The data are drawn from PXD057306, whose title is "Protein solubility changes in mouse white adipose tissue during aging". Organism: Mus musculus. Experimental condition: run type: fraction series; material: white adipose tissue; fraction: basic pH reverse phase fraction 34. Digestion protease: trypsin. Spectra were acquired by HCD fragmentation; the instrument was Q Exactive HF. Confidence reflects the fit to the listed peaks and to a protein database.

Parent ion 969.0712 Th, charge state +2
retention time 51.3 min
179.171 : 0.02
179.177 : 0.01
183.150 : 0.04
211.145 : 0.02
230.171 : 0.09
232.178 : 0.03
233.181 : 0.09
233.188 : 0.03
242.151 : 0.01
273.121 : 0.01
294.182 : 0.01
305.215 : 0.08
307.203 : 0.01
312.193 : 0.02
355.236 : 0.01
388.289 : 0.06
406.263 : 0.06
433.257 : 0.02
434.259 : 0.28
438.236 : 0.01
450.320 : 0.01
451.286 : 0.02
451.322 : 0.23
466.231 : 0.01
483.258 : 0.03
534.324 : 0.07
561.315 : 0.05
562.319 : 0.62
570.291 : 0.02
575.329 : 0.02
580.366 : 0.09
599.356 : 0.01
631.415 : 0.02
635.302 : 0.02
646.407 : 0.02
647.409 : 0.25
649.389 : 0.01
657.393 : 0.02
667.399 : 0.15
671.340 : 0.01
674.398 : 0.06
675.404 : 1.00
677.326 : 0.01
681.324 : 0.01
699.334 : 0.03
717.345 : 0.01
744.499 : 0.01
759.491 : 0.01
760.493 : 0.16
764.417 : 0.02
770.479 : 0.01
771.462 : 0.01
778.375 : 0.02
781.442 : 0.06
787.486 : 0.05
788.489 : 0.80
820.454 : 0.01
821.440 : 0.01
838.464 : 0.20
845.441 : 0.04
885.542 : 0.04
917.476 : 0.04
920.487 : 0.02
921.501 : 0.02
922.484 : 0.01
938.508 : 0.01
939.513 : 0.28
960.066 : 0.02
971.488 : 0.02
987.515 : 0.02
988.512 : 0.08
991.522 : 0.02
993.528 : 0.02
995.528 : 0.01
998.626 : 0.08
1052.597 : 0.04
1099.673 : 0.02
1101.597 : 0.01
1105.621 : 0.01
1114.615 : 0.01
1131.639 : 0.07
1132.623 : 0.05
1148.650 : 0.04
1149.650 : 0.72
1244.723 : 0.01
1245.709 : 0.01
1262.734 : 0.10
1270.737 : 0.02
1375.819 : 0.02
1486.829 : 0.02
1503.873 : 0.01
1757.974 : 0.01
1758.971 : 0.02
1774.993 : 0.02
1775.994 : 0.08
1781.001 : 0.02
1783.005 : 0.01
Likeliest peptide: [TMTpro]-EQLLPITGNSEK[TMTpro] (99%)
Modifications: a TMTpro tag on the N-terminus and a TMTpro tag on K12
Formula: C73[13C]14H147N17[15N]4O27
Calculated monoisotopic mass: 1936.1126 Da
Mass error: +7.8 ppm
Explained intensity: 82%
Bonds covered: 11 of 11
Source protein: Collagen alpha-5(VI) chain (Col6a5, A6H584)
Measured neutral mass: 1936.128 Da
Residues the ladder does not order: none
Assignments: 451.322 y1 +K[TMTpro] | 580.366 y2 +E | 667.399 y3 +S | 781.442 y4 +N | 838.464 y5 +G | 939.513 y6 +T | 1052.597 y7 +I | 1149.650 y8 +P | 575.329 y8^2 | 1262.734 y9 +L | 1375.819 y10 +L | 1503.873 y11 +Q | 434.259 b1 +[TMTpro]-E | 562.319 b2 +Q | 675.404 b3 +L | 788.489 b4 +L | 885.542 b5 +P | 998.626 b6 +I | 1099.673 b7 +T | 1270.737 b9 +GN | 1486.829 b11 +SE | 649.389 y3-18 | 764.417 y4-17 | 820.454 y5-18 | 821.440 y5-17 | 921.501 y6-18 | 922.484 y6-17 | 1131.639 y8-18 | 1132.623 y8-17 | 1244.723 y9-18 | 1245.709 y9-17 | 657.393 b3-18 | 770.479 b4-18 | 771.462 b4-17 | 406.263 a1 | 534.324 a2 | 647.409 a3 | 760.493 a4 | 960.066 precursor-18^2 | 183.150 internal LP-28 | 211.145 internal LP | 242.151 internal QL | 273.121 internal TGN | 294.182 internal PIT-18 | 312.193 internal PIT | 355.236 internal QLL | 483.258 internal PITGN | 570.291 internal PITGNS | 305.215 cleaved tag